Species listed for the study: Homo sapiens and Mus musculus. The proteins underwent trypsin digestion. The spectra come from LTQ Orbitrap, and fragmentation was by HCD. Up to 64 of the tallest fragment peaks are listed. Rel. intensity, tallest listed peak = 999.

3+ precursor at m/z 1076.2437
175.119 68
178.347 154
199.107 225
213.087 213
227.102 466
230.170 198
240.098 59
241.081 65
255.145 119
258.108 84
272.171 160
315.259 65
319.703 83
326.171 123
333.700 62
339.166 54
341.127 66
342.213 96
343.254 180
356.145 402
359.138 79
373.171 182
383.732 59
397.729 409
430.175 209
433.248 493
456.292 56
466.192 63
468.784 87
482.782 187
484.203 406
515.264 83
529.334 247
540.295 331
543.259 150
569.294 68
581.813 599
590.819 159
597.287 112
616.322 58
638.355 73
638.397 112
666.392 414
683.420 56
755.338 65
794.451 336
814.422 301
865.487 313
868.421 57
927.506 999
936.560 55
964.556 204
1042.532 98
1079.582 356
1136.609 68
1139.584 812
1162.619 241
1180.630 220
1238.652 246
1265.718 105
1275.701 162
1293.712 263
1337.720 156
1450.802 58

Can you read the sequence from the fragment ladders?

Neutral precursor mass: 3225.709 Da, from m/z 1076.2437 at charge 3+.

From the C-terminus, the y series, with water plus one proton (19.018) as its origin:
y1 175.119: +156.101 = R
y2 272.171: +97.052 = P
y4 456.292: +184.121 = a gap (could be A + L/I, in either order)
y5 616.322: +160.030 = C(+57.02)
y7 814.422: +198.100 = a gap (could be P + T, in either order)
y8 927.506: +113.084 = L/I
y9 1042.532: +115.026 = D
y10 1139.584: +97.052 = P
y11 1238.652: +99.068 = V
y12 1337.720: +99.068 = V
y13 1450.802: +113.082 = L/I
From the last y ion to the intact peptide (MH+): 1775.91 = a gap, left open

b series, read from the N-terminus, beginning at a proton (1.007):
b1 343.254: +342.247 = L/I with the terminal +229.16
b2 529.334: +186.080 = W
b3 666.392: +137.058 = H
b4 794.451: +128.059 = Q
b5 865.487: +71.036 = A
b6 964.556: +99.069 = V
b7 1079.582: +115.026 = D
b8 1180.630: +101.048 = T
b9 1293.712: +113.082 = L/I

b 1293.712 plus y 1450.802 differs from the neutral mass plus two protons by 483.21 = a gap, left open

Sequence with mass gaps: [+229.1629]-LWHQAVDTL{483.21}LVVPDL{198.100}C[+57.0215]{184.121}PR. L is written for L/I.

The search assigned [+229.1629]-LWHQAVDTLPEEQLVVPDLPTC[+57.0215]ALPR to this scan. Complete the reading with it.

- PEEQ: calculated 483.197, observed 483.21
- PT: calculated 198.100, observed 198.100
- AL: calculated 184.121, observed 184.121
Calculated mass 3225.706 Da; observed 3225.709 Da.

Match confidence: near certain, 99%
Fragment annotation: 175.119 y_1; 199.107 int(PT); 213.087 int(PD); 227.102 int(PE); 230.170 intact tag; 240.098 int(EQ-H2O); 255.145 y_2-NH3; 258.108 int(EQ); 272.171 y_2; 315.259 a_1; 326.171 int(PDL); 333.700 b_3^2; 341.127 int(PTC[+57.0215]-H2O); 343.254 b_1; 356.145 int(PEE); 359.138 int(PTC[+57.0215]); 397.729 b_4^2; 430.175 int(PTC[+57.0215]A); 433.248 b_5^2; 456.292 y_4; 482.782 b_6^2; 484.203 int(PEEQ); 529.334 b_2; 540.295 b_7^2; 543.259 int(PTC[+57.0215]AL); 581.813 b_8-H2O^2; 590.819 b_8^2; 597.287 int(PEEQL); 616.322 y_5; 638.355 b_9-H2O^2; 638.397 a_3; 666.392 b_3; 794.451 b_4; 814.422 y_7; 865.487 b_5; 927.506 y_8; 936.560 a_6; 964.556 b_6; 1042.532 y_9; 1079.582 b_7; 1139.584 y_10; 1162.619 b_8-H2O; 1180.630 b_8; 1238.652 y_11; 1265.718 a_9; 1275.701 b_9-H2O; 1293.712 b_9; 1337.720 y_12; 1450.802 y_13